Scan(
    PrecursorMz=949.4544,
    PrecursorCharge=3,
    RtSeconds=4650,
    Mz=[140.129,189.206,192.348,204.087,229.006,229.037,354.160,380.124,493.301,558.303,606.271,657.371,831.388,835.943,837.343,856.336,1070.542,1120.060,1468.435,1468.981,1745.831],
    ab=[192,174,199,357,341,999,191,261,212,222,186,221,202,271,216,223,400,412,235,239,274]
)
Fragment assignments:
| m/z | ion |
|---|---|
| 380.124 | y3+ |
| 558.303 | b9++ |
| 657.371 | b11++ |
| 835.943 | b15++ |
| 1070.542 | b20++ |
| 1120.060 | b21++ |
Sequences that fit:
1. KTLRC(cam)PVM(ox)LVVGDNAPAEDGVVEC(cam)NS (confidence 0.60)

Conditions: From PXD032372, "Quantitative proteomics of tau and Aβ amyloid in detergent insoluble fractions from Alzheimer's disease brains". In terms of species, the sample is from Homo sapiens. Experimental condition: material: frontal cortex; clinical group: Alzheimer's disease. Cleaved with Lys-N. For these measurements the instrument was Orbitrap Eclipse and fragmentation was done by HCD.